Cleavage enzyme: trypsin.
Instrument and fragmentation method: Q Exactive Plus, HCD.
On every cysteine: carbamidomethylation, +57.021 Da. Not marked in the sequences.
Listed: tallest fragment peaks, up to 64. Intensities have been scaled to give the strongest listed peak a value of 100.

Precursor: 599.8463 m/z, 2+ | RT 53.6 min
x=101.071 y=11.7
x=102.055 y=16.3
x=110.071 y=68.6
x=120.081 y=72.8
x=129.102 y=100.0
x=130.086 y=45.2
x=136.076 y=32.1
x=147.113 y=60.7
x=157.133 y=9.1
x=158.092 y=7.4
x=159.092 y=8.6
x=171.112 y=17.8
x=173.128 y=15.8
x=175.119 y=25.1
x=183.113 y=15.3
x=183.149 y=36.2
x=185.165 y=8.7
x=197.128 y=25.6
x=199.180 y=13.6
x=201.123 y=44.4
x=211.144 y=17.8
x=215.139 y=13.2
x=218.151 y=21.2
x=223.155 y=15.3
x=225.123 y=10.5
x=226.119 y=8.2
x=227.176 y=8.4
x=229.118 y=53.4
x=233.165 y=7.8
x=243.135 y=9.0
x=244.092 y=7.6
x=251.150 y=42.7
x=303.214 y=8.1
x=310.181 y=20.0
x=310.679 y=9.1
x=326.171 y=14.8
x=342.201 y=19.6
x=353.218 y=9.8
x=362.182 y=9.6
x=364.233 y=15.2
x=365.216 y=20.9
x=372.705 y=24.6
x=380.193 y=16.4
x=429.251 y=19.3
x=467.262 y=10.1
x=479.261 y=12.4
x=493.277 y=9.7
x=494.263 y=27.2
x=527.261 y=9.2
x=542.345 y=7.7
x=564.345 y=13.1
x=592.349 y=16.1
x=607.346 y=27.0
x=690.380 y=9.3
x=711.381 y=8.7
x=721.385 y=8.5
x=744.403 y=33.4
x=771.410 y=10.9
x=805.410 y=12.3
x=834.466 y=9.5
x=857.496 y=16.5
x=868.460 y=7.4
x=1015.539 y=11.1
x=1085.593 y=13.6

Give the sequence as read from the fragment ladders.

The neutral mass of the precursor (m/z 599.8463, 2+) is 1197.678 Da.

y series read C-terminus first; origin at water plus a proton (19.018):
y1 147.113: +128.095 = K
y2 218.151: +71.038 = A
y3 365.216: +147.065 = F
y4 494.263: +129.047 = E
y5 607.346: +113.083 = L/I
y6 744.403: +137.057 = H
y7 857.496: +113.093 = L/I
y9 1085.593: +228.097 = maybe D + L/I, or E + V, or M + P, or N + N; order not shown
Spacing between the final y ion and MH+: 113.09 = L/I

b series | from N-terminus | start H+ (1.007):
b2 229.118: +228.111 = maybe D + L/I, or E + V, or M + P; order not shown
b3 342.201: +113.083 = L/I
b5 592.349: +250.148 = maybe H + L/I; order not shown
b7 834.466: +242.117 = maybe E + L/I, or N + Q; order not shown
Spacing between the final b ion and MH+ minus water: 346.21 = a stretch that the mass alone does not identify

Given the precursor mass, the b ion at 229.118 and the y ion at 1085.593 break bonds that are 115.02 apart: D

It matches IDILHLEFAK, which is 1197.676 Da by calculation. The steps do not tell L from I, so the letters chosen there are not shown by the ladders.

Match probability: 0.99
Explained peaks: 147.113 (y1), 218.151 (y2), 365.216 (y3), 494.263 (y4), 607.346 (y5), 744.403 (y6), 372.705 (y6²⁺), 857.496 (y7), 429.251 (y7²⁺), 1085.593 (y9), 229.118 (b2), 342.201 (b3), 592.349 (b5), 353.218 (b6²⁺), 834.466 (b7), 129.102 (y1-H2O), 130.086 (y1-NH3), 201.123 (a2), 199.180 (internal-IL-CO), 215.139 (internal-LE-CO), 223.155 (internal-LH-CO), 225.123 (internal-LE-H2O), 227.176 (internal-IL), 243.135 (internal-LE), 251.150 (internal-LH), 362.182 (internal-HLE-H2O), 364.233 (internal-ILH), 380.193 (internal-HLE), 479.261 (internal-DILH), 493.277 (internal-LHLE), 527.261 (internal-HLEF), 102.055 (immonium E), 110.071 (immonium H), 120.081 (immonium F)